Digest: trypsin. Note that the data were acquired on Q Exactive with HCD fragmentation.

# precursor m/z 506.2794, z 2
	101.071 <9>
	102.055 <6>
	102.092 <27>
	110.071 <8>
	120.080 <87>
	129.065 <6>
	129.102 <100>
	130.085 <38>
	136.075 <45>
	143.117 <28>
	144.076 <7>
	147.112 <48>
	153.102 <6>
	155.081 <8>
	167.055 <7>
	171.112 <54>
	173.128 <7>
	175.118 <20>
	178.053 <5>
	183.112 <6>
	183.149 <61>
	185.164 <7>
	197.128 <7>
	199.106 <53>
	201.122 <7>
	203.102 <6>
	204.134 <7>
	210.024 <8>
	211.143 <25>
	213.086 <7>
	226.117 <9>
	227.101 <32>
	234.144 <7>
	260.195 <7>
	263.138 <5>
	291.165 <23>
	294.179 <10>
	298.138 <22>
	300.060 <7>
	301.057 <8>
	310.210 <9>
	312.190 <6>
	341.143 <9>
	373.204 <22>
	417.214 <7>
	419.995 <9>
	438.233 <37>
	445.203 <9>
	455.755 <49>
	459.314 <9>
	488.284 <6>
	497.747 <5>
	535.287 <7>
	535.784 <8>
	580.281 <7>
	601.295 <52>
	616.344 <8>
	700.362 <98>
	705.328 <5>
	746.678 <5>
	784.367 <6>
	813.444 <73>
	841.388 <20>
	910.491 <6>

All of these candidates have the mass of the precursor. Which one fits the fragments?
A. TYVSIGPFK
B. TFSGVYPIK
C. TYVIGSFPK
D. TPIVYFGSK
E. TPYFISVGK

Candidate D, TPIVYFGSK. In terms of matched b and y ions, the counts are 4 for A, 4 for B, 4 for C, 11 for D and 6 for E.

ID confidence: 99%
Identified fragments: imm. F = 120.08, y1-H2O+ = 129.10, y1-NH3+ = 130.09, imm. Y = 136.08, y1+ = 147.11, a2+ = 171.11, internal PI-CO = 183.15, b2+ = 199.11, internal PI = 211.14, y2+ = 234.14, internal VY = 263.14, y3+ = 291.17, b3-H2O+ = 294.18, internal PIV = 310.21, b3+ = 312.19, y4+ = 438.23, y8++ = 455.76, y5+ = 601.30, y6+ = 700.36, y7+ = 813.44, y8+ = 910.49